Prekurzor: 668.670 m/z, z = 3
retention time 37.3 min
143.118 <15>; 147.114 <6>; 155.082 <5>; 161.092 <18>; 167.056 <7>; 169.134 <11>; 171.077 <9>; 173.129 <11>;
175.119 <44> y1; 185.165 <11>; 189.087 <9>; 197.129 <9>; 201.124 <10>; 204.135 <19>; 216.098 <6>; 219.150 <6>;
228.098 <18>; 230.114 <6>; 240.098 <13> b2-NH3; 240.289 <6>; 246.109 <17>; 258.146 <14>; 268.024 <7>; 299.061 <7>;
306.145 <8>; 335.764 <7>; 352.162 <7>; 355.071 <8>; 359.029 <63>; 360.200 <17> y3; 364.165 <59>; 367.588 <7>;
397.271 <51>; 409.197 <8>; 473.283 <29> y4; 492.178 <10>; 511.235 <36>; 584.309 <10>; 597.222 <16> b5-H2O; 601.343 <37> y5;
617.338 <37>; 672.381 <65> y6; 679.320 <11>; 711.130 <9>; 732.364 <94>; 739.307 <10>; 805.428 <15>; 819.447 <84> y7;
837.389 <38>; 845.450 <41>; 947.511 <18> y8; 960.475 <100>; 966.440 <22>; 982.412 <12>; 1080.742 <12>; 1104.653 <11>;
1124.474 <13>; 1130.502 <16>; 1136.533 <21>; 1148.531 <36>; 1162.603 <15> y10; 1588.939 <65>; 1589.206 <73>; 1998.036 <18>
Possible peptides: {"QQENDKVNTQFAQLANR": 0.99}
Modified residues: none; Bond coverage: 8 of 16; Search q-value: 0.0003; Protein: Putative alpha-actinin (A0A3Q0KE94)
Looks chimeric with: TSGMDIDQNSLR [z=2] - b2 (189.09); b3 (246.11); b5 (492.18); y5 (617.34); y6 (732.36); y7 (845.45); y8 (960.48)

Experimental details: This sample is of Schistosoma mansoni origin. Experimental condition: material: esophageal fragment; time: adult, 45 days after mouse infection. Enzyme: trypsin.